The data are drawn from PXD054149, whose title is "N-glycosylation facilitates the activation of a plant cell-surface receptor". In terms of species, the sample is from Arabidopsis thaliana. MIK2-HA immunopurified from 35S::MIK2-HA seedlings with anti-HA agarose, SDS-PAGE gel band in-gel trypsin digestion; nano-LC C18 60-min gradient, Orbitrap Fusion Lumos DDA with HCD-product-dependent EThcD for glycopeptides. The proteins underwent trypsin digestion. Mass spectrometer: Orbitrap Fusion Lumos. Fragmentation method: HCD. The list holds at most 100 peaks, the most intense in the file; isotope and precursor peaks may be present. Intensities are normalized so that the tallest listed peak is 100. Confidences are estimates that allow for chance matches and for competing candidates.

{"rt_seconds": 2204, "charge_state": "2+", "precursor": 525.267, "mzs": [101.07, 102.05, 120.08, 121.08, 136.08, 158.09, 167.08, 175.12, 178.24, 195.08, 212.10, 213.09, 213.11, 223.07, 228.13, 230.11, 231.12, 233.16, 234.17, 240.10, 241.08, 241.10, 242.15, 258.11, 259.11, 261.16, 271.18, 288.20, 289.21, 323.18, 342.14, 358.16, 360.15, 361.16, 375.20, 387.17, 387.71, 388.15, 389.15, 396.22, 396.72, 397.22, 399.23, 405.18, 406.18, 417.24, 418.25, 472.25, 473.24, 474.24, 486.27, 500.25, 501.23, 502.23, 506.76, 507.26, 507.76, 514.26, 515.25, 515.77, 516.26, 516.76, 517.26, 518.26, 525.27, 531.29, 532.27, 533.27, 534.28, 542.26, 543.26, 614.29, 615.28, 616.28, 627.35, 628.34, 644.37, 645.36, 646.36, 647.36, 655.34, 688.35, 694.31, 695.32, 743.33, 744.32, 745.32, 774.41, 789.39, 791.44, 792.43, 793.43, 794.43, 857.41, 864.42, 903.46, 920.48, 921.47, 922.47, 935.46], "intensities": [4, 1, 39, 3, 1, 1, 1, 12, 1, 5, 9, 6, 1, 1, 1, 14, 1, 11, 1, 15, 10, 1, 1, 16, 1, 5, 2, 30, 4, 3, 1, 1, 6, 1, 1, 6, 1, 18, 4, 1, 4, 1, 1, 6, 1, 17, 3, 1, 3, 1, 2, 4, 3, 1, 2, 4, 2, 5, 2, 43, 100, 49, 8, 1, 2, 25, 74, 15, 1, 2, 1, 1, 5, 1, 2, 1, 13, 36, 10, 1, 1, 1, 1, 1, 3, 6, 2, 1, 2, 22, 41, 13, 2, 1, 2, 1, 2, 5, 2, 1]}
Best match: QEFLN[+0.9840]EIR
ID confidence: 0.99
Molecular formula: C46H72N12O16
Monoisotopic mass: 1048.5189 Da
Intensity explained: 78%
Bond coverage: 7 of 7
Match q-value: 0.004
Stretches of unproven order: none
Matched peaks: [(516.26, "precursor-18^2"), (532.27, "y4"), (516.76, "precursor-18^2 13C"), (792.43, "y6"), (120.08, "immonium F"), (645.36, "y5"), (288.20, "y2"), (388.15, "b3-17"), (417.24, "y3"), (258.11, "b2"), (533.27, "y4 13C"), (240.10, "b2-18"), (230.11, "a2"), (793.43, "y6 13C"), (175.12, "y1"), (233.16, "internal FL-28"), (646.36, "y5 13C"), (241.08, "b2-17"), (517.26, "precursor-18^2 13C2"), (405.18, "b3"), (744.32, "b6-18"), (387.17, "b3-18"), (615.28, "b5-18"), (921.47, "y7"), (261.16, "internal FL"), (514.26, "y4-18"), (289.21, "y2 13C"), (500.25, "b4-18"), (396.72, "y6^2"), (101.07, "a1"), (389.15, "b3-17 13C"), (323.18, "y5^2"), (121.08, "immonium F 13C"), (418.25, "y3 13C"), (501.23, "b4-17"), (515.25, "y4-17"), (922.47, "y7 13C"), (627.35, "y5-18"), (745.32, "b6-18 13C"), (525.27, "precursor^2"), (271.18, "y2-17"), (794.43, "y6 13C2"), (259.11, "b2 13C"), (616.28, "b5-18 13C"), (397.22, "y6^2 13C"), (234.17, "internal FL-28 13C"), (399.23, "y3-18"), (241.10, "b2-18 13C"), (406.18, "b3 13C"), (647.36, "y5 13C2"), (534.28, "y4 13C2"), (102.05, "immonium E"), (857.41, "b7-18"), (628.34, "y5-18 13C"), (903.46, "y7-18"), (387.71, "y6-18^2"), (158.09, "y1-17"), (231.12, "a2 13C"), (518.26, "b4"), (358.16, "internal LN[+0.9840]E"), (774.41, "y6-18"), (502.23, "b4-17 13C")]